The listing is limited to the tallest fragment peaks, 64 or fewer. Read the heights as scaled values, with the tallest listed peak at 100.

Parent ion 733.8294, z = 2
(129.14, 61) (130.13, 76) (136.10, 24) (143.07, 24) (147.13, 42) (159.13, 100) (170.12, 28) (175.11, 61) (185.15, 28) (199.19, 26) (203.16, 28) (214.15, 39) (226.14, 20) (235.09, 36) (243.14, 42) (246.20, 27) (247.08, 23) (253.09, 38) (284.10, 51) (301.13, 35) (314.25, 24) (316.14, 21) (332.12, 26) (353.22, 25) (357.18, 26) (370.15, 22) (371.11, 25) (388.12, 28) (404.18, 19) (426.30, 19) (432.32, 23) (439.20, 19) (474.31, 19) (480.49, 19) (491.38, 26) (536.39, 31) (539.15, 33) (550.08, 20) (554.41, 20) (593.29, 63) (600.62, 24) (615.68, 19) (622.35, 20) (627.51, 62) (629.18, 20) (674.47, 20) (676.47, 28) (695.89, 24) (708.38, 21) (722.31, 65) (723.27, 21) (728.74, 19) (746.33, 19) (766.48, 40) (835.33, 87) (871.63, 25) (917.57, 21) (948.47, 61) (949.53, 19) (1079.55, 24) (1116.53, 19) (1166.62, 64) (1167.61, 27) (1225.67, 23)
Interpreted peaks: 175.11 y(1) +R | 536.39 y(4) +SNC[Carbamidomethyl] | 593.29 y(5) +G | 722.31 y(6) +E | 835.33 y(7) +I | 948.47 y(8) +L | 1079.55 y(9) +M | 1166.62 y(10) +S | 301.13 b(2) +WN | 388.12 b(3) +S | 284.10 b(2)-NH3 | 370.15 b(3)-H2O | 371.11 b(3)-NH3 | 723.27 y(6) M+1 | 949.53 y(8) M+1 | 1167.61 y(10) M+1
Candidates, best first:
#1 WNSMLIEGSNC[Carbamidomethyl]R [99%]
Mass error: +0.0 ppm; Matched intensity: 33%; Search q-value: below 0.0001; Protein: 3-ketosteroid-9-alpha-monooxygenase, oxygenase component (kshA, A0R4R3); Location: 157-168; Protein's organism: Mycolicibacterium smegmatis; Stretches of unproven order: W1-N2, S9-C11

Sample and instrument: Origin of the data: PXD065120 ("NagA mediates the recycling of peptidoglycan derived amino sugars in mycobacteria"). Derived from Mycolicibacterium smegmatis. Sample details: material: whole cells; medium: Middlebrook 7H9; time: mid-exponential phase (OD600 0.8); genotype: wild type. Digested with trypsin. Spectrometer: Orbitrap Fusion. Fragments were measured at unit resolution, so match them within 0.5 m/z.